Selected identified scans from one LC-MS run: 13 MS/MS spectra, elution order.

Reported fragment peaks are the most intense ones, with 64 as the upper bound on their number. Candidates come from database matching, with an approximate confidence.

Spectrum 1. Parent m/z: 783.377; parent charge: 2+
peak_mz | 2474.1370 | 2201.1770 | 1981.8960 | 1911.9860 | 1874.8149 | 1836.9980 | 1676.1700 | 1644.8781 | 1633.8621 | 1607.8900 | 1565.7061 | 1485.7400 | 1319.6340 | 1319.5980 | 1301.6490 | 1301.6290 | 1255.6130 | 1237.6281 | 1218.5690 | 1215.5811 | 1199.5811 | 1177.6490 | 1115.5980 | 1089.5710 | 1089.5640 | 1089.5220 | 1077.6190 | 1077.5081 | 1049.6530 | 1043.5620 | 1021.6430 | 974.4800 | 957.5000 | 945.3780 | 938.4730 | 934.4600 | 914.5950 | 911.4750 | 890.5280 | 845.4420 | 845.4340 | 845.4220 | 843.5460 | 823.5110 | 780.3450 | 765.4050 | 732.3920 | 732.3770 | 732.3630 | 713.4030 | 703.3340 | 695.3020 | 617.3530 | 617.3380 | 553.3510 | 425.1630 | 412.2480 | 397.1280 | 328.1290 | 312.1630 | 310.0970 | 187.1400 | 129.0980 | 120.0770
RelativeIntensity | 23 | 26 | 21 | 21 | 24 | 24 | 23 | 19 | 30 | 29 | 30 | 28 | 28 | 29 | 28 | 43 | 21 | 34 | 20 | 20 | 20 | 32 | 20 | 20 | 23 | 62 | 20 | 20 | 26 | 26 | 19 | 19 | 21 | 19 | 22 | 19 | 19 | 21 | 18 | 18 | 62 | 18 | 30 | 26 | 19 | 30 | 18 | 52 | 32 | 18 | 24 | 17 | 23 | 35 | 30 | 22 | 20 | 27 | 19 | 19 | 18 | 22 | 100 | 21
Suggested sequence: KM(ox)DLIDLEDETID
Probability correct: 99%
Also possible: -
Annotation:
- b5, 617.3380
- b6, 732.3630
- b7, 845.4420
- b8, 974.4800
- b9, 1089.5220
- b10, 1218.5690
- b11, 1319.5980
- b11-CH4SO, 1255.6130
- b11-H2O, 1301.6290

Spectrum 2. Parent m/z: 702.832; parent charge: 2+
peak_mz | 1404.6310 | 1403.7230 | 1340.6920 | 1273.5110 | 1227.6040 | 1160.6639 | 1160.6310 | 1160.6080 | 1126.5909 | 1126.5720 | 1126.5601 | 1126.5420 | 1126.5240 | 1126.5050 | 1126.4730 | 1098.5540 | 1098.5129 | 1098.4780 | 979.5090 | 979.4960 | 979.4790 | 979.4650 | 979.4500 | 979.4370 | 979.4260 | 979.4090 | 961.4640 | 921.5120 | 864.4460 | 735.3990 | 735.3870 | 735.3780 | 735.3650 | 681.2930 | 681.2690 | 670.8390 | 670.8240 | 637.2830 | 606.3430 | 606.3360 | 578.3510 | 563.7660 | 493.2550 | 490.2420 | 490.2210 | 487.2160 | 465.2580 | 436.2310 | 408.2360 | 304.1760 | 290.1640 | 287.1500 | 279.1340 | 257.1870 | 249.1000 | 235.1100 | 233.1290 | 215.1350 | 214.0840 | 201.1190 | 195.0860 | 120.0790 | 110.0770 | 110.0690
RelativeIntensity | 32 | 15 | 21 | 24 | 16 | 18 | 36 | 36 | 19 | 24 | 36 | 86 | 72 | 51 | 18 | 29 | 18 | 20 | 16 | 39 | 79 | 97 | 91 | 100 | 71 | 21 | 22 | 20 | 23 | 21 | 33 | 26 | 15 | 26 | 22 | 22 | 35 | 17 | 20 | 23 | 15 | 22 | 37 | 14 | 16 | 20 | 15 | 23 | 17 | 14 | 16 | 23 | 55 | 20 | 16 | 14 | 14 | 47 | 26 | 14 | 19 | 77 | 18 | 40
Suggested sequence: LGQHGLEEDFM(ox)L
Probability correct: 99%
Also possible: -
Annotation:
- y2, 279.1340
- b4, 436.2310
- b5, 493.2550
- b6, 606.3360
- b7, 735.3780
- b8, 864.4460
- b9, 979.4500
- b9(2+), 490.2210
- b10, 1126.5240
- b10(2+), 563.7660
- b11(2+), 637.2830
- y2-CH4SO, 215.1350
- b9-H2O, 961.4640
- a4, 408.2360
- a5, 465.2580
- a10, 1098.5129
- precursor-CH4SO(2+), 670.8240
- precursor, 1404.6310
- Imm-H, 110.0690
- Imm-F, 120.0790

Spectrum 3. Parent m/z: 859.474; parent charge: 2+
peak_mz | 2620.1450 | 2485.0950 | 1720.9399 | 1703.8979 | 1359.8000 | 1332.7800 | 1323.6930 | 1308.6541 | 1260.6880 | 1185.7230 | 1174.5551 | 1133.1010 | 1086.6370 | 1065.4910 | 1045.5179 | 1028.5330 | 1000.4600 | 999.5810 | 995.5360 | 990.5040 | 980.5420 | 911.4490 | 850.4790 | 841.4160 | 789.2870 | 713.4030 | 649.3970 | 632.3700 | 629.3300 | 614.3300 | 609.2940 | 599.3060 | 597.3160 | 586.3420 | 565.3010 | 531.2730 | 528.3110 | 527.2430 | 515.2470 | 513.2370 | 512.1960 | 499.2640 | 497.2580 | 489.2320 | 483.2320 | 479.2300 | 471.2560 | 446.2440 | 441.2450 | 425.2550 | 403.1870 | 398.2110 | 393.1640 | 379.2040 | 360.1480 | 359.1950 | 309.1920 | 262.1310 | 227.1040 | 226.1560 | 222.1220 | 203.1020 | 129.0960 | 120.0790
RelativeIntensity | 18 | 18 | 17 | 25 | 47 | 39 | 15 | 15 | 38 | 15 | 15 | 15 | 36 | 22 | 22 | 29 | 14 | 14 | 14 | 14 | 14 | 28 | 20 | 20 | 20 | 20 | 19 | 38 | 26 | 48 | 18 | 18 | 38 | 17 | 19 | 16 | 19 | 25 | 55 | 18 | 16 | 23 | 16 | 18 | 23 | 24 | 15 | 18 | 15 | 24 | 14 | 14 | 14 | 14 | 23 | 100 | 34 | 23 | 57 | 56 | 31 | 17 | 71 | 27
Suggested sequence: EQKFVSISDLLVPKD
Probability correct: 90%
Also possible: -
Annotation:
- y2, 262.1310
- y3, 359.1950
- y9, 999.5810
- y10, 1086.6370
- y11, 1185.7230
- y12, 1332.7800
- b5, 632.3700
- b11, 1260.6880
- b12, 1359.8000
- y4-NH3, 441.2450
- b4-H2O, 515.2470
- b5-H2O, 614.3300
- b10-H2O(2+), 565.3010
- precursor-H2O(2+), 850.4790
- SISD internal, 403.1870
- Imm-F, 120.0790

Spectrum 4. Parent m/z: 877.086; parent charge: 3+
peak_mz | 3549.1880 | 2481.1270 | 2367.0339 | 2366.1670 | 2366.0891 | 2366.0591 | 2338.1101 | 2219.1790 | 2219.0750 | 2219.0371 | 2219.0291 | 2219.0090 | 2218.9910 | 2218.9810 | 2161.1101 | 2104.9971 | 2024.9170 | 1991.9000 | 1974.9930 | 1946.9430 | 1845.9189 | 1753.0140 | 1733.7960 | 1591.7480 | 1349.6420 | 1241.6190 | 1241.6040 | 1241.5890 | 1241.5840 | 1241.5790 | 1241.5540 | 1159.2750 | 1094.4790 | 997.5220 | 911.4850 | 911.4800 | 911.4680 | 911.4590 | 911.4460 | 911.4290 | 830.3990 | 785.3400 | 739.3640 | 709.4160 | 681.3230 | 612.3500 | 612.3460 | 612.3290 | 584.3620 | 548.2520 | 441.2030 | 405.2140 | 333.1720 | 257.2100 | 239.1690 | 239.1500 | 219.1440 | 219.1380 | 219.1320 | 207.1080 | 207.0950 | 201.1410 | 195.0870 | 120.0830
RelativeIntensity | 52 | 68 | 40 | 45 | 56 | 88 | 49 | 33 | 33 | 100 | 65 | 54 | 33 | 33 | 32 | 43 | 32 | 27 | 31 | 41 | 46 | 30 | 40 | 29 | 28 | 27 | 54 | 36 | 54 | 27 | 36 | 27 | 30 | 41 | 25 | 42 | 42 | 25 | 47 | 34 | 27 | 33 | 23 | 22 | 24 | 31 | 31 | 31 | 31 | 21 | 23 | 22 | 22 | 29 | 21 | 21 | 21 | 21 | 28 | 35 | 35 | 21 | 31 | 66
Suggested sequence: LDRNLPSDSQDLGQHGLEEDFML
Probability correct: 90%
Also possible: -
Annotation:
- b5, 612.3460
- b8, 911.4590
- b11, 1241.5790
- b16, 1733.7960
- b19, 2104.9971
- b15-NH3(2+), 830.3990
- b22-NH3, 2481.1270
- Imm-F, 120.0830

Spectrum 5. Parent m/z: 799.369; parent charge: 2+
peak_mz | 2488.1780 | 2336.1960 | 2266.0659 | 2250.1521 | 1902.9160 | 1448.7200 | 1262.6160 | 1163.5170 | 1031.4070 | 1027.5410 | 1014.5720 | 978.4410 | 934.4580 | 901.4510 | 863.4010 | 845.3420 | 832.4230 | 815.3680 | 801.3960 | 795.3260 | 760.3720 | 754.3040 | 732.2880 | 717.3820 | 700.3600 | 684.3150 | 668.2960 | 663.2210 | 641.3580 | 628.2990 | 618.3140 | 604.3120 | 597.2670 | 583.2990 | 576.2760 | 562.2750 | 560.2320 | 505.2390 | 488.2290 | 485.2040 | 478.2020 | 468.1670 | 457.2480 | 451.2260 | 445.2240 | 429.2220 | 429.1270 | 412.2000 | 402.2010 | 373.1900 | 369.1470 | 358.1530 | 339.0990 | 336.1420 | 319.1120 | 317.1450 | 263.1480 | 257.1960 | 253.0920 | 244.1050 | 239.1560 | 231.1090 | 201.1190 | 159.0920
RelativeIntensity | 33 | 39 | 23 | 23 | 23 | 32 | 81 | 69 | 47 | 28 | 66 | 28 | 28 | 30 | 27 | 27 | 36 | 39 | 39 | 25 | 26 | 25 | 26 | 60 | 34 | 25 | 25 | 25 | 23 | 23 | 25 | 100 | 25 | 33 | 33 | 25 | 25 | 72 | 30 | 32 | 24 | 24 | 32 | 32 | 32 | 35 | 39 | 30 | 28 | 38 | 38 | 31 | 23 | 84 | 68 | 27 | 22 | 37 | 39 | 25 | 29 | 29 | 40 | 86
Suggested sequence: FDKNVLDSEDVWM
Probability correct: 99%
Also possible: -
Annotation:
- y2, 336.1420
- y11(2+), 668.2960
- b4, 505.2390
- b5, 604.3120
- b6, 717.3820
- b7, 832.4230
- b10, 1163.5170
- b11, 1262.6160
- b12, 1448.7200
- b3-H2O, 373.1900
- b4-NH3, 488.2290
- b6-NH3, 700.3600
- b7-NH3, 815.3680
- b8-H2O, 901.4510
- b8-H2O(2+), 451.2260
- DKNV internal, 457.2480
- Imm-W, 159.0920

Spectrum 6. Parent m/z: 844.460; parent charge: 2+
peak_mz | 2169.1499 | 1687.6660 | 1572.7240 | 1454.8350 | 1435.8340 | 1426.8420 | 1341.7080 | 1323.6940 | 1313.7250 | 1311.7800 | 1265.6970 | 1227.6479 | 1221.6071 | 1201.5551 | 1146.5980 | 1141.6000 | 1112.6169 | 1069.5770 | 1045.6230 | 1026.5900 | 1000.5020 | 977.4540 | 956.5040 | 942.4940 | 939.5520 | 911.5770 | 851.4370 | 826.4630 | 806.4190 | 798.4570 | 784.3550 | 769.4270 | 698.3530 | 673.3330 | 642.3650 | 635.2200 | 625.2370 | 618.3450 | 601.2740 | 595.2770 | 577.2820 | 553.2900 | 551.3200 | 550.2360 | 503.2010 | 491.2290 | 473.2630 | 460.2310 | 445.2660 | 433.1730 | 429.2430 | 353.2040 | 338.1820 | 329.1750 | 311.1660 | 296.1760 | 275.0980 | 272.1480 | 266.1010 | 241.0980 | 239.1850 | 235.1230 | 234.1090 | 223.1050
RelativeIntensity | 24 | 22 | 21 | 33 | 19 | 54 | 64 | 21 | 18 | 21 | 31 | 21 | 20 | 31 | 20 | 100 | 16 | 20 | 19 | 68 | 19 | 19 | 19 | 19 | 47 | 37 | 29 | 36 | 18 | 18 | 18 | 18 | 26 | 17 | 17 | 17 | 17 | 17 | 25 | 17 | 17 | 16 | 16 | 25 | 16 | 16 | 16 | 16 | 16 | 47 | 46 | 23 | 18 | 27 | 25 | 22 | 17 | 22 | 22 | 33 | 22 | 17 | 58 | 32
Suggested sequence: SPRPLFAGLSDISISQ
Probability correct: 99%
Also possible: -
Annotation:
- y2, 234.1090
- b5, 551.3200
- b7, 769.4270
- b8, 826.4630
- b9, 939.5520
- b10, 1026.5900
- b11, 1141.6000
- b13, 1341.7080
- b14, 1454.8350
- y3-H2O, 329.1750
- b13-H2O, 1323.6940
- a8, 798.4570
- a13, 1313.7250

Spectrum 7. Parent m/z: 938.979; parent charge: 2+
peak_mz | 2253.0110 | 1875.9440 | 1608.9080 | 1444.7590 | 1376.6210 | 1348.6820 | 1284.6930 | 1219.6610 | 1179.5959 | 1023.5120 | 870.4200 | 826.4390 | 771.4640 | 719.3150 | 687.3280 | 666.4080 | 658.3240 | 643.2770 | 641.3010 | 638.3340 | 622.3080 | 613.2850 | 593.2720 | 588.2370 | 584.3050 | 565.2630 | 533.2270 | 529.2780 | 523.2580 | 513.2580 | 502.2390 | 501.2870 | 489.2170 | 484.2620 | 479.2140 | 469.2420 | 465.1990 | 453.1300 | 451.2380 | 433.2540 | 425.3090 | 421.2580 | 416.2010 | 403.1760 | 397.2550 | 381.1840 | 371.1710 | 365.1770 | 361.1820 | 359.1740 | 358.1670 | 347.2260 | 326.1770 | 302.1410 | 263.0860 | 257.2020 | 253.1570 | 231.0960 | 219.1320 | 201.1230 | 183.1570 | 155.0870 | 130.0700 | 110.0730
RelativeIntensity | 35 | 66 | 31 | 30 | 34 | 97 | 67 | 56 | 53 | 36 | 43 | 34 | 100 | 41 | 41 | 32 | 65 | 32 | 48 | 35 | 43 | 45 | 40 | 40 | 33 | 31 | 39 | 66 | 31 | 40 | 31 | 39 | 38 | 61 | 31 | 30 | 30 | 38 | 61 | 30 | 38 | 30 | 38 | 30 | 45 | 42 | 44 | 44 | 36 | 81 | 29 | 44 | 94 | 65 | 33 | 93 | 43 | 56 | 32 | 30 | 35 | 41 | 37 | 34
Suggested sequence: GPFNIESVM(ox)DPIDVKIS
Probability correct: 99%
Also possible: -
Annotation:
- y2, 219.1320
- y3, 347.2260
- y7, 771.4640
- y11, 1219.6610
- y12, 1348.6820
- b2, 155.0870
- b3, 302.1410
- b4, 416.2010
- b5, 529.2780
- b6, 658.3240
- y2-H2O, 201.1230
- y13-NH3, 1444.7590
- b6-NH3, 641.3010
- b8-H2O, 826.4390
- a5, 501.2870
- DPI internal, 326.1770
- PFN internal, 359.1740

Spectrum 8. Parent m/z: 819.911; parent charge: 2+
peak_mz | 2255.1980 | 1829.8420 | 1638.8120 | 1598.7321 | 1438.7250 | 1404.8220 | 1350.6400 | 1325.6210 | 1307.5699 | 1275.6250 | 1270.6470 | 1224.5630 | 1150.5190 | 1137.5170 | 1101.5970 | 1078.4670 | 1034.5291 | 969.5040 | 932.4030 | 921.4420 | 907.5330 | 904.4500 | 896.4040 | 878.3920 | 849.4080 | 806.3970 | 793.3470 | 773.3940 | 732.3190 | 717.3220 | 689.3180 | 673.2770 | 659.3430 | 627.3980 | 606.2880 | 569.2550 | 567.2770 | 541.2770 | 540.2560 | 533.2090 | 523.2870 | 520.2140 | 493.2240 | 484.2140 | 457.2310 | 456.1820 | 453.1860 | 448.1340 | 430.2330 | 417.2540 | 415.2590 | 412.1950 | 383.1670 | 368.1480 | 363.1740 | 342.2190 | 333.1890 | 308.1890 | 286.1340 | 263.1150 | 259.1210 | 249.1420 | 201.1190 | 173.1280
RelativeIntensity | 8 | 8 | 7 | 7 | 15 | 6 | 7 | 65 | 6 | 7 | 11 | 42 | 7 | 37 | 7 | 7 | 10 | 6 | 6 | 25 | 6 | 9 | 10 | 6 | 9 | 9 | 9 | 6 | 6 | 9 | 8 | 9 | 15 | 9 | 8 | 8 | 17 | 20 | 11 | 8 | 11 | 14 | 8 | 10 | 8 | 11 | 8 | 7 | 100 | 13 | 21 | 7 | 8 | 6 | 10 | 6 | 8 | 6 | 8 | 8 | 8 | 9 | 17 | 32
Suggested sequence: SIITSCLDFTQPADK
Probability correct: 99%
Also possible: -
Annotation:
- y3, 333.1890
- y4, 430.2330
- y6, 659.3430
- y7, 806.3970
- y8, 921.4420
- y9, 1034.5291
- y10, 1137.5170
- y11, 1224.5630
- y12, 1325.6210
- y13, 1438.7250
- b2, 201.1190
- b4, 415.2590
- y5-NH3, 541.2770
- a2, 173.1280
- precursor, 1638.8120

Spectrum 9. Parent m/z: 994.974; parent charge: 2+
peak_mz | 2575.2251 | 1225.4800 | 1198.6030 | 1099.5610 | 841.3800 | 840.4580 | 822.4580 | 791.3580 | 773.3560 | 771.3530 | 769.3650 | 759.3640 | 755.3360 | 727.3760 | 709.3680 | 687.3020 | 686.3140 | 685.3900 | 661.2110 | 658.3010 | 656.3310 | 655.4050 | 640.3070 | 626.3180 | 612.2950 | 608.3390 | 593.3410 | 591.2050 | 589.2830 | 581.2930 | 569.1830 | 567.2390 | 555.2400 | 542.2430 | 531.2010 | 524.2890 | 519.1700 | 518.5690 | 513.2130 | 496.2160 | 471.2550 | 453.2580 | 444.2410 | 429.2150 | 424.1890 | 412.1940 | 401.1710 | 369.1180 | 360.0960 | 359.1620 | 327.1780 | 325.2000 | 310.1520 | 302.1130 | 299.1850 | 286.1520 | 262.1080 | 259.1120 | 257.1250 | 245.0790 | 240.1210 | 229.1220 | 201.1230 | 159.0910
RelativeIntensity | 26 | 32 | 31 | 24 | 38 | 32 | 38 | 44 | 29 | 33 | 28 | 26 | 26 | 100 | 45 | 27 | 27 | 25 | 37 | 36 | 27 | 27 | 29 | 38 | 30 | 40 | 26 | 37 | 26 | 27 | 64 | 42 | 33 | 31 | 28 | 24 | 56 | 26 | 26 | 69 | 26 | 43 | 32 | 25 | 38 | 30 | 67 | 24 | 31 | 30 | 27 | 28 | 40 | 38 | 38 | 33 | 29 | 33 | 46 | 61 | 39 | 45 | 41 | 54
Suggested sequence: TIQGAANALSGDVWDIDNE
Probability correct: 90%
Also possible: -
Annotation:
- y2, 262.1080
- b5, 471.2550
- b7, 656.3310
- b8, 727.3760
- b9, 840.4580
- b12, 1099.5610
- b13, 1198.6030
- y2-NH3, 245.0790
- y3-NH3, 360.0960
- b6-H2O, 524.2890
- b8-H2O, 709.3680
- b9-H2O, 822.4580
- QGA internal, 257.1250
- SGDV internal, 359.1620
- Imm-W, 159.0910

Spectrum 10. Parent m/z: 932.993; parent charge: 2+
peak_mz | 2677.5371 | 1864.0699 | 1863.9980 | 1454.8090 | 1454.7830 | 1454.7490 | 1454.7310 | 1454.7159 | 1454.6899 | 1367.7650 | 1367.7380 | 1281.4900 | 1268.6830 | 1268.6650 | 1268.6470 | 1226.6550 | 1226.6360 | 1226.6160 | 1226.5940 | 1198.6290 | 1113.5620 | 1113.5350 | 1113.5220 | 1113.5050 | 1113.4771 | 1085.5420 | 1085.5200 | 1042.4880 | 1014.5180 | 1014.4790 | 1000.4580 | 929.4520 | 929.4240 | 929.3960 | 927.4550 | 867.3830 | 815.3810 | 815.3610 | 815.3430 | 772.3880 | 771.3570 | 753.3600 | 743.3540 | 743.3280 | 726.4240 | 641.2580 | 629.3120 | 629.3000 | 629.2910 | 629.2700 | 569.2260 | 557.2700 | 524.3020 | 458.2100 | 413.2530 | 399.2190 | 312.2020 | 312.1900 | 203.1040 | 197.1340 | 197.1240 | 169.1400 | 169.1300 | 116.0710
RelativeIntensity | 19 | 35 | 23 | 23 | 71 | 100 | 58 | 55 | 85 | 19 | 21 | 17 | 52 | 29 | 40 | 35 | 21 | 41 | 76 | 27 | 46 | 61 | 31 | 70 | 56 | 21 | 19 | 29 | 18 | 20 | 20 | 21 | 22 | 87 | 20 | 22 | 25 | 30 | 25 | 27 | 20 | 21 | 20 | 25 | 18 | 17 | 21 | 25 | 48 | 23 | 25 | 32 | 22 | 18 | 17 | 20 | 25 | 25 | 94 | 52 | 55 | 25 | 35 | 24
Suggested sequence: ADIREDDNIAIIDVPVP
Probability correct: 99%
Also possible: -
Annotation:
- y1, 116.0710
- y3, 312.1900
- b7, 815.3610
- b8, 929.3960
- b9, 1042.4880
- b10, 1113.5220
- b10(2+), 557.2700
- b11, 1226.5940
- b13, 1454.7159
- a9, 1014.4790
- a10, 1085.5200

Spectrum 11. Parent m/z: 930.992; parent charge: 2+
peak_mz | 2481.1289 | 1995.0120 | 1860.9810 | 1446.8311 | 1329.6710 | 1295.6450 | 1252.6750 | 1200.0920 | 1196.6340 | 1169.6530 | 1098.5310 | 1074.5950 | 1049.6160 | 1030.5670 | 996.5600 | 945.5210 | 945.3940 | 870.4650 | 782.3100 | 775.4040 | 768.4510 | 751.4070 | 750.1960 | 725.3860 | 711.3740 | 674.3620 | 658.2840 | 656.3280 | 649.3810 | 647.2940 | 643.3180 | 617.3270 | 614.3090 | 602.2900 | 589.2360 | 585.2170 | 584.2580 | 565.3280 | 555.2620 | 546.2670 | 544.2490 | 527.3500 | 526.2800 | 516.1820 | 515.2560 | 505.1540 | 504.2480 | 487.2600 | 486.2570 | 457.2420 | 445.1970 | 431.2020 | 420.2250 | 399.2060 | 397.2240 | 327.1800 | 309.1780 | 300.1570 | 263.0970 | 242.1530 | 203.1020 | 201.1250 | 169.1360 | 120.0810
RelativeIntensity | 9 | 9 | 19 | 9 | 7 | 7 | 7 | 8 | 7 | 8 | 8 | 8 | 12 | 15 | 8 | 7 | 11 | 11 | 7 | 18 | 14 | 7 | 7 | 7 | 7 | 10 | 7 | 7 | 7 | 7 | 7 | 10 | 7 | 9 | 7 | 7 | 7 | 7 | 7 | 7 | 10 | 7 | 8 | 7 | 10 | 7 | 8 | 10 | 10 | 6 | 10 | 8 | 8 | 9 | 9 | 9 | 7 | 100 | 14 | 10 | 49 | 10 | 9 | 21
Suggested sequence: FDIQLGIKDPSVFTPPS
Probability correct: 90%
Also possible: -
Annotation:
- y2, 203.1020
- y3, 300.1570
- y10, 1074.5950
- b2, 263.0970
- b4, 504.2480
- b5, 617.3270
- b6, 674.3620
- b9, 1030.5670
- y11-H2O, 1169.6530
- y12-NH3(2+), 614.3090
- b6-H2O, 656.3280
- b11-H2O, 1196.6340
- precursor, 1860.9810
- Imm-F, 120.0810

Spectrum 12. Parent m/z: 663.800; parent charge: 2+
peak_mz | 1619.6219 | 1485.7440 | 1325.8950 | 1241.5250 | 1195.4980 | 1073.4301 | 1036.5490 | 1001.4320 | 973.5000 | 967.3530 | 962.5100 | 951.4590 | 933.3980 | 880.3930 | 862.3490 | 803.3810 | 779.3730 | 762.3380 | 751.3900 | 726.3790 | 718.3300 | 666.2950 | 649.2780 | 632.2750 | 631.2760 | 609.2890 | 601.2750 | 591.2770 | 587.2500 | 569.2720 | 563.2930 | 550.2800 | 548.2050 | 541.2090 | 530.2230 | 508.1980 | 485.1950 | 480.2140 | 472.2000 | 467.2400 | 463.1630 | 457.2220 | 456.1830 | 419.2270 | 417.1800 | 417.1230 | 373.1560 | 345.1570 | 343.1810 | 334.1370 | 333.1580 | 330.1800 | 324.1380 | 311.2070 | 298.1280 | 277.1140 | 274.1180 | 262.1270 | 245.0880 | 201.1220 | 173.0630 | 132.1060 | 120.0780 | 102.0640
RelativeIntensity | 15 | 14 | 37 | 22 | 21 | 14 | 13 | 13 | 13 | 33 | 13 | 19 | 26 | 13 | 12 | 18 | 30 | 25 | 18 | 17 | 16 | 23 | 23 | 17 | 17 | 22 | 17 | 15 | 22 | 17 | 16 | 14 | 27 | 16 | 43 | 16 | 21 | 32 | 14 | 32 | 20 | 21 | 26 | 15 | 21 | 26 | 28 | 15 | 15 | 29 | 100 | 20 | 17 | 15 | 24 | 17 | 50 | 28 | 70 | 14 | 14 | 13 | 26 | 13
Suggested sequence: NFAFEGIGDEDL
Probability correct: 99%
Also possible: -
Annotation:
- y1, 132.1060
- y5, 548.2050
- y7, 718.3300
- b2, 262.1270
- b3, 333.1580
- b4, 480.2140
- b5, 609.2890
- b6, 666.2950
- b7, 779.3730
- b9, 951.4590
- b11, 1195.4980
- y5-H2O, 530.2230
- b2-NH3, 245.0880
- b5-H2O, 591.2770
- b6-NH3, 649.2780
- b7-NH3, 762.3380
- b9-H2O, 933.3980
- a7, 751.3900
- FEG internal, 334.1370
- GDED internal, 417.1230
- Imm-F, 120.0780

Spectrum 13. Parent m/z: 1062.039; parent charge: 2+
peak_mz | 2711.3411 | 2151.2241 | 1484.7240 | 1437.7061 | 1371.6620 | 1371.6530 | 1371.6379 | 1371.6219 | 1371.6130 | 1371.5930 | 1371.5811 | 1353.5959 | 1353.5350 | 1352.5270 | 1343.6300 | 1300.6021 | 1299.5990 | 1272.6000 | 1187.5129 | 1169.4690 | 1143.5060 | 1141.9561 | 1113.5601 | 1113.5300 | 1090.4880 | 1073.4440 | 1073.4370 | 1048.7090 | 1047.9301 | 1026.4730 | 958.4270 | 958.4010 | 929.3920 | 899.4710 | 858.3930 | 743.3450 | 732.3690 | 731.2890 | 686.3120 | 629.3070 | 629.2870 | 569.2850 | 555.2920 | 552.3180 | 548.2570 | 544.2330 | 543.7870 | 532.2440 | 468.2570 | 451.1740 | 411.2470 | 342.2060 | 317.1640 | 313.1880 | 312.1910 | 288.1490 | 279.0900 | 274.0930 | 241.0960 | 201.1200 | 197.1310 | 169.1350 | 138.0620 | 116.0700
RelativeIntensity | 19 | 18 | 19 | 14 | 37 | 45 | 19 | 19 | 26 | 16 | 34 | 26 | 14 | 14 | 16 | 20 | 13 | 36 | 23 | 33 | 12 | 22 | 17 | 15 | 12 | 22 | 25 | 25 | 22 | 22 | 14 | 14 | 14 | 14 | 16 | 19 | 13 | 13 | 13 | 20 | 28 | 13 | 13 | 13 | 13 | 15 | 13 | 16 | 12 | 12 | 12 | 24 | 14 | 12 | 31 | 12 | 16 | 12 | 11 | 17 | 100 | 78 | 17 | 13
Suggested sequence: EEADIREDDNIAIIDVPVP
Probability correct: 99%
Also possible: -
Annotation:
- y1, 116.0700
- y3, 312.1910
- y4, 411.2470
- b8, 958.4010
- b9, 1073.4370
- b10, 1187.5129
- b11, 1300.6021
- b12, 1371.5930
- b12(2+), 686.3120
- b13, 1484.7240
- y2-H2O, 197.1310
- b10-H2O, 1169.4690
- b12-H2O, 1353.5959

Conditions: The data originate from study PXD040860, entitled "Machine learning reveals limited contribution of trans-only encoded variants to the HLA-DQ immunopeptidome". organism=Homo sapiens. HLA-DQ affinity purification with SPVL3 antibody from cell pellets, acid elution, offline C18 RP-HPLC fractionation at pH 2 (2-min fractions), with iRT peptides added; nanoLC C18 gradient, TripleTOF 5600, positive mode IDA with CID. Sample details: run type: fraction series; strain: IHW09063; material: HLA-homozygous B lymphoblastoid cells; medium: RPMI with 15% fetal bovine serum and sodium pyruvate; extract: HLA-DQ-bound peptides (SPVL3 antibody affinity eluate); fraction: RP-HPLC fraction 24. A protease was not used on the sample before the peptides were measured. The mass spectrometer was TripleTOF 5600.